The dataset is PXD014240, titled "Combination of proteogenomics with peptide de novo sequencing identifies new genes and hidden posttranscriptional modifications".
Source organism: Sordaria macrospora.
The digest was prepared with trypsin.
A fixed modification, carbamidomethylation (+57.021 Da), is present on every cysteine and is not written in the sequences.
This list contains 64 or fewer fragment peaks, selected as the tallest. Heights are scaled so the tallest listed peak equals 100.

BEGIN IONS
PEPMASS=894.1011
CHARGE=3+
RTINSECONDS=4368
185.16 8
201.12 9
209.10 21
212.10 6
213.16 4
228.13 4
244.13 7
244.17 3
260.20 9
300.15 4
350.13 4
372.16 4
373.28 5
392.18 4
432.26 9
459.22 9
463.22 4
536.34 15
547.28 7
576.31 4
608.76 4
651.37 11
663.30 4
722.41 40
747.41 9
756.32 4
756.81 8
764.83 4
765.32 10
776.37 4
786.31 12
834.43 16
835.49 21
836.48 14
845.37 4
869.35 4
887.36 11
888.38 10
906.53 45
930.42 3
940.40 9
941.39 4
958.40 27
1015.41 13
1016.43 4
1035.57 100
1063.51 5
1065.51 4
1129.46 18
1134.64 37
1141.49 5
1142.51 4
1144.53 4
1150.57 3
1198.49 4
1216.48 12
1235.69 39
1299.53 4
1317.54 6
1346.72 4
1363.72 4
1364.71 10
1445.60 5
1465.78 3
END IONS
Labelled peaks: 201.12 = int. TV; 209.10 = b2; 260.20 = y2; 300.15 = int. VEA; 350.13 = int. YGE; 372.16 = b3; 373.28 = y3; 392.18 = int. DYL; 463.22 = int. LADY; 536.34 = y4; 608.76 = b12++; 651.37 = y5; 722.41 = y6; 764.83 = b15-H2O++; 765.32 = b15-NH3++; 786.31 = b7; 835.49 = y7; 869.35 = b8-H2O; 887.36 = b8; 906.53 = y8; 940.40 = b9-H2O; 958.40 = b9; 1015.41 = b10; 1035.57 = y9; 1129.46 = b11; 1134.64 = y10; 1198.49 = b12-H2O; 1216.48 = b12; 1235.69 = y11; 1299.53 = b13-H2O; 1317.54 = b13; 1346.72 = y12-NH3; 1445.60 = b14
Putative peptide: AHYGENNTAGNSTQTVEALADYLIK
Reliability: 99%
Also possible: none
Mods: none | Error: +1.4 ppm | Intensity explained: 74% | Taxon: Sordaria macrospora | Precursor neutral mass: 2679.281 Da | Termini: one end was not made by the enzyme